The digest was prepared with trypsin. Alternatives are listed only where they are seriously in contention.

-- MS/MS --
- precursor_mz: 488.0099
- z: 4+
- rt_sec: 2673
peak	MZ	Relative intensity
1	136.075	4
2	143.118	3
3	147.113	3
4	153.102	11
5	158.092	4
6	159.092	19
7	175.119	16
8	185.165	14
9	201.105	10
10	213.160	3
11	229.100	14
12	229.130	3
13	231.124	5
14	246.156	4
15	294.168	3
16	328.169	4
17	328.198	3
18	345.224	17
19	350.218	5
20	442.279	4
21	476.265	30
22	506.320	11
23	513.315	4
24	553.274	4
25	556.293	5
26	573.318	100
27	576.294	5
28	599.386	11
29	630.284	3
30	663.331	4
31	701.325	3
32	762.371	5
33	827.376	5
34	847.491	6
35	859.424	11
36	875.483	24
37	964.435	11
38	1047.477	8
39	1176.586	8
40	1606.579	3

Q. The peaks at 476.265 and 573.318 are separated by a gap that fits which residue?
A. Subtraction gives 97.053, which matches the residue mass of proline (P) (97.053).

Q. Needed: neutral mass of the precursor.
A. 1948.010 Da, from (m/z − 1.00728) × 4.

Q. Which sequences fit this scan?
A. VLHRPSGQWDTVPMVAR (prob. 99%)

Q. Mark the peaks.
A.
- 573.318: y5
- 476.265: y4
- 875.483: b8
- 159.092: imm. W
- 345.224: y3
- 175.119: y1
- 229.100: int PM
- 185.165: a2
- 506.320: b4
- 201.105: int PM-CO
- 1176.586: b10
- 847.491: a8
- 350.218: b3
- 556.293: y5-NH3
- 328.169: int VPM
- 246.156: y2
- 158.092: y1-NH3
- 294.168: int HR
- 328.198: y3-NH3
- 213.160: b2
- 229.130: y2-NH3

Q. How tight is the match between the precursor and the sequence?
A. Taking 488.0098 as the calculated m/z, the error equals +0.2 ppm.